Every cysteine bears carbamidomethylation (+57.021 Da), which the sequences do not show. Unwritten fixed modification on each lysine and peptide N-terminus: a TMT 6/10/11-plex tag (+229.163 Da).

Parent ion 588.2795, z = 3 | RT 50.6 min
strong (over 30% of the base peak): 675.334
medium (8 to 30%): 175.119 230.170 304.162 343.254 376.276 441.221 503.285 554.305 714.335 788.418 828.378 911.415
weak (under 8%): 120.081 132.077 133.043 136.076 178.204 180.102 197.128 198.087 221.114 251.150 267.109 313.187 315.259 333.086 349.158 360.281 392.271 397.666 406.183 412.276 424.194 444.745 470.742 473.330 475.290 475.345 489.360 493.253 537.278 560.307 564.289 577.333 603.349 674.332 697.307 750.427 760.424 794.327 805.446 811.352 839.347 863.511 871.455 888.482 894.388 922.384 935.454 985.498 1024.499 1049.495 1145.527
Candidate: LCGDLM[+15.9949]NCLHER
Assignment confidence: 0.99
Next best: none close
Mods: oxidation on M6; Formula: C68[13C]4H120N21[15N]O23S3; Matched intensity: 79%; Backbone bonds with an ion: 11 of 11; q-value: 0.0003; Protein: Protein kinase C and casein kinase substrate in neurons protein 2 (Pacsin2, Q9WVE8); Organism: Mus musculus; Stretches of unproven order: none
Peak assignments: 175.119 [y1 +R] | 304.162 [y2 +E] | 441.221 [y3 +H] | 221.114 [y3^2] | 554.305 [y4 +L] | 714.335 [y5 +C] | 828.378 [y6 +N] | 343.254 [b1 +L] | 503.285 [b2 +C] | 560.307 [b3 +G] | 675.334 [b4 +D] | 788.418 [b5 +L] | 935.454 [b6 +M[+15.9949]] | 1049.495 [b7 +N] | 424.194 [y3-17] | 537.278 [y4-17] | 697.307 [y5-17] | 349.158 [y5-17^2] | 811.352 [y6-17] | 406.183 [y6-17^2] | 911.415 [y7-64] | 1024.499 [y8-64] | 871.455 [b6-64] | 985.498 [b7-64] | 1145.527 [b8-64] | 315.259 [a1] | 475.290 [a2] | 760.424 [a5] | 251.150 [internal-LH] | 267.109 [internal-HE] | 333.086 [internal-CGD] | 133.043 [imm C(cam)] | 230.170 [intact tag]

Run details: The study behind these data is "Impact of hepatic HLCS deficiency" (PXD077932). Species sampled: Mus musculus. Conditions of this sample: run type: fraction series; material: liver; genotype: Hlcs floxed; time: 24 h fasted; tmt mix: eGFP-injected control and iCre-injected Hlcs liver knockout; fraction: 14. The peptides come from proteins digested with trypsin. The fragmentation method was HCD, and the measurements were made on Orbitrap Fusion Lumos.